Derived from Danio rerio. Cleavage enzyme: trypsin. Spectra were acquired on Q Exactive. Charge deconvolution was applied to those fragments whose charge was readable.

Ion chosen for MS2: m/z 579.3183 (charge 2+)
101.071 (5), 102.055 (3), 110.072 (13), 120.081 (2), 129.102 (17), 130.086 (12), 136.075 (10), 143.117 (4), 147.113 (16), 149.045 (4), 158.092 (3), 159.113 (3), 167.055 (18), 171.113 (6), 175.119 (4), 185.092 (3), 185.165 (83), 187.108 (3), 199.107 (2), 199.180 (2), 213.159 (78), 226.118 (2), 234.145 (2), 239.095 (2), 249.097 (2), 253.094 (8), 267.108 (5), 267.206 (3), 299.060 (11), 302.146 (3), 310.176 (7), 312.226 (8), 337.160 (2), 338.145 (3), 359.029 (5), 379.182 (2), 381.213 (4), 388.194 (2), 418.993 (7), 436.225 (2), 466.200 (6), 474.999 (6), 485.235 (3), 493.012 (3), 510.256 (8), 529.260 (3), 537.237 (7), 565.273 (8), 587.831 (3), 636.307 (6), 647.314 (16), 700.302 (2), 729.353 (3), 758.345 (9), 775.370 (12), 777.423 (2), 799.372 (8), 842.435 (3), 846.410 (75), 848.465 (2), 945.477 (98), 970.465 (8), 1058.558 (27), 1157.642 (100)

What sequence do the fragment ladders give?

Charge 2+ and m/z 579.3183 put the neutral mass of the precursor at 1156.622 Da.

y ladder, read from the C-terminal end, beginning with water plus a proton (19.018):
y1 147.113: +128.095 = K
y2 310.176: +163.063 = Y
y3 381.213: +71.037 = A
y4 510.256: +129.043 = E
y5 647.314: +137.058 = H
y6 775.370: +128.056 = Q
y7 846.410: +71.040 = A
y8 945.477: +99.067 = V
y9 1058.558: +113.081 = L/I
Last y ion to MH+: 99.07 = V

b series, reading in from the N-terminus, initial value a proton (1.007):
b2 213.159: +212.152 = a mass that would fit L/I + V
b3 312.226: +99.067 = V
b? 777.423: +465.197 = a stretch that the mass alone does not identify
b? 848.465: +71.042 = A
How far from the last b ion to MH+ minus water? 291.15 = a mass that would fit K + Y

The matching peptide is VLVAQHEAYK; 1156.624 Da is its calculated mass. The steps do not tell L from I, so the letters chosen there are not shown by the ladders.

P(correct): 99%
Fragment assignments:
- Q immonium, 101.071
- E immonium, 102.055
- H immonium, 110.072
- y1-H2O, 129.102
- y1-NH3, 130.086
- Y immonium, 136.075
- internal VA-CO, 143.117
- y1, 147.113
- internal VA, 171.113
- a2, 185.165
- b2, 213.159
- internal HE-H2O, 249.097
- internal HE, 267.108
- y2, 310.176
- b3, 312.226
- internal AQH, 337.160
- internal HEA, 338.145
- y6-H2O 2+, 379.182
- y3, 381.213
- y6 2+, 388.194
- y4, 510.256
- y5, 647.314
- y6-NH3, 758.345
- y6, 775.370
- b7, 777.423
- y7, 846.410
- b8, 848.465
- y8, 945.477
- y9, 1058.558